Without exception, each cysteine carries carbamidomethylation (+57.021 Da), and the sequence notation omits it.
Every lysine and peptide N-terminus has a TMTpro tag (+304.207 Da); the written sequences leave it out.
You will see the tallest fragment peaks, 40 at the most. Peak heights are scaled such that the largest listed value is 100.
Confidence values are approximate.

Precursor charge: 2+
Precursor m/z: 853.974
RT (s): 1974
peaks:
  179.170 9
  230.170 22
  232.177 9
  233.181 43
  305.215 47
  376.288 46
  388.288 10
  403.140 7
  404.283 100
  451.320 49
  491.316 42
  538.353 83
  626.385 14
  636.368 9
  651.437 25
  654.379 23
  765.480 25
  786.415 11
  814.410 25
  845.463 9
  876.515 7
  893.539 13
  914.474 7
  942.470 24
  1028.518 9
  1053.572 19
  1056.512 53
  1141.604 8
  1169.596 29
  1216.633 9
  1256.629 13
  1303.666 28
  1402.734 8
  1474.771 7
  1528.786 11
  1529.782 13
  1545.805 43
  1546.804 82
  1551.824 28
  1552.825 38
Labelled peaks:
* 451.320 = y1 +K
* 538.353 = y2 +S
* 651.437 = y3 +I
* 765.480 = y4 +N
* 893.539 = y5 +Q
* 1053.572 = y6 +C
* 1216.633 = y7 +Y
* 1303.666 = y8 +S
* 404.283 = b1 +V
* 491.316 = b2 +S
* 654.379 = b3 +Y
* 814.410 = b4 +C
* 942.470 = b5 +Q
* 1056.512 = b6 +N
* 1169.596 = b7 +I
* 1256.629 = b8 +S
* 876.515 = y5-NH3
* 636.368 = b3-H2O
* 376.288 = a1
* 626.385 = a3
* 786.415 = a4
* 914.474 = a5
* 1028.518 = a6
* 1141.604 = a7
* 845.463 = precursor-NH3++
* 403.140 = CQN internal
* 305.215 = intact tag
Proposed peptides:
1. VSYCQNISK [99%]
Theoretical neutral mass: 1705.9318 Da
Share of listed intensity explained: 69%
Bonds covered: 8 of 8
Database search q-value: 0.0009
Source protein: ATP-dependent DNA helicase Q1 (RECQL, P46063)
Residues: 444-452
Measured neutral mass: 1705.933 Da
Cleavage: one end was not made by the enzyme

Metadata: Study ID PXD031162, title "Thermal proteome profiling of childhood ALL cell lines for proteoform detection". The biological material was derived from Homo sapiens. Conditions of this sample: material: cells; health: childhood B cell precursor acute lymphoblastic leukemia; extract: soluble protein after heat treatment; fraction: 56. Cleavage enzyme: trypsin. The fragmentation method was HCD, and the measurements were made on Q Exactive HF.